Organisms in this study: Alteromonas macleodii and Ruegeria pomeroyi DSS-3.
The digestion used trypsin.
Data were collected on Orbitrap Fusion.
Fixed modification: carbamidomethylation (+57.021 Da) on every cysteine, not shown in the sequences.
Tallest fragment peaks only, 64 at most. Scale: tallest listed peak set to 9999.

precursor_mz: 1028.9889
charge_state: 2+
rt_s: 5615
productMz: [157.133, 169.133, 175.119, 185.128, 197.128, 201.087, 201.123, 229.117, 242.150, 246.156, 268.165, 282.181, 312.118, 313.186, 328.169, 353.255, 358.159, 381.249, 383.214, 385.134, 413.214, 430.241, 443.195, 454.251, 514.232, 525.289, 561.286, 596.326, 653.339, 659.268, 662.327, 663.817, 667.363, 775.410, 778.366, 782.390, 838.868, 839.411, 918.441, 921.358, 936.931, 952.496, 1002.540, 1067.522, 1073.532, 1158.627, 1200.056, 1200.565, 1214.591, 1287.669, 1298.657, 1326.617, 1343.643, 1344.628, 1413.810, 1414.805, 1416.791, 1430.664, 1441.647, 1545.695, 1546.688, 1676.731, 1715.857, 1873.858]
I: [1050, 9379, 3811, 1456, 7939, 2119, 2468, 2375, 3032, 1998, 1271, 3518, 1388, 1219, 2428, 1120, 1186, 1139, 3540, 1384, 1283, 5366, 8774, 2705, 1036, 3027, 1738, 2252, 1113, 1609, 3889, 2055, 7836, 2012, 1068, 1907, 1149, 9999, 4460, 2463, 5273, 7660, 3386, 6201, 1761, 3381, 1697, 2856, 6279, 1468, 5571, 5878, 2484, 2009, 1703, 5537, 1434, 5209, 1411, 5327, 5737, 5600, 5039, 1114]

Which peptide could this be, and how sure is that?
IAPVMDSEFDLGDAAAAHAR
Reliability: 99%

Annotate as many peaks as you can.
m/z 157.13: a2
m/z 169.13: int(PV-CO)
m/z 175.12: y1
m/z 185.13: b2
m/z 197.13: int(PV)
m/z 201.12: int(DL-CO)
m/z 229.12: int(DL)
m/z 246.16: y2
m/z 268.17: int(APV)
m/z 282.18: b3
m/z 328.17: int(PVM)
m/z 353.26: a4
m/z 381.25: b4
m/z 383.21: y3
m/z 443.20: int(PVMD)
m/z 454.25: y4
m/z 525.29: y5
m/z 596.33: y6
m/z 659.27: int(PVMDSE)
m/z 667.36: y7
m/z 782.39: y8
m/z 838.87: y16++
m/z 839.41: y9
m/z 936.93: y18++
m/z 952.50: y10
m/z 1067.52: y11
m/z 1200.57: b11-H2O
m/z 1214.59: y12
m/z 1326.62: y13-NH3
m/z 1343.64: y13
m/z 1430.66: y14
m/z 1545.70: y15
m/z 1546.69: y15 iso1
m/z 1676.73: y16

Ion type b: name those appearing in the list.
b2, b3 and b4.

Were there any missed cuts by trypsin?
No missed sites.